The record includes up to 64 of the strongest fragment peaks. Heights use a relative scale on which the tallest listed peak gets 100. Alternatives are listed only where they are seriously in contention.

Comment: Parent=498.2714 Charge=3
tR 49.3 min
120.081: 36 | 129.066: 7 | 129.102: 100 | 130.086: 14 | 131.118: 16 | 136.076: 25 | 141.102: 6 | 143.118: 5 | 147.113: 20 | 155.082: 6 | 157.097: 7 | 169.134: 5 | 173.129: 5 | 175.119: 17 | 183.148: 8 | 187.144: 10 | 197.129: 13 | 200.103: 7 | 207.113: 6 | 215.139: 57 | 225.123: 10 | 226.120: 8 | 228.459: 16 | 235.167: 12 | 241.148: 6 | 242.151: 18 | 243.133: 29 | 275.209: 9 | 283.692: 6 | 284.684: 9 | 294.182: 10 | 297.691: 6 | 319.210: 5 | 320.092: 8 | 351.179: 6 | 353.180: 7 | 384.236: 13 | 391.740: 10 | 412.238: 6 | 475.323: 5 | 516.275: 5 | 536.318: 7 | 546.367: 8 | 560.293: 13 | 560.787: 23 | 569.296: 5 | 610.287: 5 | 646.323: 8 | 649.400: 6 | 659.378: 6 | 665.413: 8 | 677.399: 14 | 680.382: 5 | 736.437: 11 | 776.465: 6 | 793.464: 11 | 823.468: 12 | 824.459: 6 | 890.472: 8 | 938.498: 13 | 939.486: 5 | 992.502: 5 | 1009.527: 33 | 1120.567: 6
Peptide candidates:
1. LELQADSSLNKFK | 99%
Monoisotopic mass: 1491.7933 Da; Precursor error: -0.6 ppm; Matched intensity: 56%; Protein: Centrosomal protein of 290 kDa (CEP290, O15078); Protein positions: 1588-1600; Precursor neutral mass: 1491.792 Da
Peaks accounted for:
ion	m/z
y1-H2O	129.102
a2	215.139
F immonium	120.081
y9	1009.527
b2	243.133
y10-NH3^2+	560.787
y1	147.113
internal-LQ	242.151
y1-NH3	130.086
y10-H2O^2+	560.293
y8	938.498
y7	823.468
y6	736.437
b2-H2O	225.123
y2	294.182
internal-QA	200.103
y4	536.318
y5	649.400
y7^2+	412.238
y10-NH3	1120.567
y9-NH3	992.502
b9-H2O	939.486
y10^2+	569.296
Likely also present: LNRLPAAGVGDM(ox)VMATVKK (4+), giving y2 275.209, b3 384.236, y4 475.323, b6 665.413, y6 677.399, y7 776.465, b8 793.464

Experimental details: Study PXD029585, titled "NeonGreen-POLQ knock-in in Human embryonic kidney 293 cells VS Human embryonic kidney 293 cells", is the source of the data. The sample was obtained from Homo sapiens. The sample: strain: HEK-293T; material: nuclear extract; extract: mNeonGreen-Trap immunoprecipitation. The protein sample was treated with trypsin for digestion. Spectra from Orbitrap Exploris 480, fragmentation method HCD.